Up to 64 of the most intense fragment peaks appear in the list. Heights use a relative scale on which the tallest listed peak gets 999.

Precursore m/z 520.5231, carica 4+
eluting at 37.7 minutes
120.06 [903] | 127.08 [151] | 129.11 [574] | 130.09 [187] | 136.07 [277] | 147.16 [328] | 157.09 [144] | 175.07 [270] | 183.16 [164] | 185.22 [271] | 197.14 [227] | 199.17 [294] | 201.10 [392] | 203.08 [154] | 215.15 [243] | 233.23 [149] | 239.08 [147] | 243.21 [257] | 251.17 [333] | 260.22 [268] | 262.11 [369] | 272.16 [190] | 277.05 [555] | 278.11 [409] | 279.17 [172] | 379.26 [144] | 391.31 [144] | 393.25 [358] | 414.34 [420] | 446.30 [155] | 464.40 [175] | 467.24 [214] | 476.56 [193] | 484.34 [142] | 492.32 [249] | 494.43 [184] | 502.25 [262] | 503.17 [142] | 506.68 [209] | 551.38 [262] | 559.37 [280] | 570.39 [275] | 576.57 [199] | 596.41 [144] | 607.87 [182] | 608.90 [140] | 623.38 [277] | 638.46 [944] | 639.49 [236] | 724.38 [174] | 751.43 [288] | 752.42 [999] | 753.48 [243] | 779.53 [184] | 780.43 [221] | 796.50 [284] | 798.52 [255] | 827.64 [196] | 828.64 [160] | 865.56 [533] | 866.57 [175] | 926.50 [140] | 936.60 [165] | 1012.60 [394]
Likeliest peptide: GVTHLDEIAMFNISGPHIK
How sure: 99%
Calculated monoisotopic mass: 2078.0619 Da | Explained intensity: 45% | Protein: Bifunctional aspartokinase/homoserine dehydrogenase (thrA, P57290) | Residues: 309-327 | Stretches of unproven order: G1-V2, T3-D6, I8-A9
Identified fragments: b7+ (752.42); y6+ (638.46); Imm-F (120.06); a2+ or y1-H2O+ (129.11); y8+ (865.56); y9+ (1012.60); y1+ (147.16); y3++ (199.17); y7+ (751.43); b6+ (623.38); y2+ (260.22); y5+ (551.38); y2-NH3+ (243.21); b7+ 13C (753.48); y6+ 13C (639.49); y4+ (494.43); b11++ or y11++ (607.87); y8+ 13C (866.57); a7+ (724.38); b9+ (936.60); y3-H2O+ (379.26); b2+ (157.09)

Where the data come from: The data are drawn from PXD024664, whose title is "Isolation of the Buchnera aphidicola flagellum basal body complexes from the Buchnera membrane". Sample source (organism): Buchnera aphidicola str. APS (Acyrthosiphon pisum). Recorded for this sample: strain: APS (symbiont of Acyrthosiphon pisum); material: Buchnera cells isolated from pea aphids; host: Acyrthosiphon pisum line LSR1, 4th instar. The proteins had been digested by trypsin. Acquisition was done on Orbitrap Fusion. Fragment tolerance: 0.5 m/z.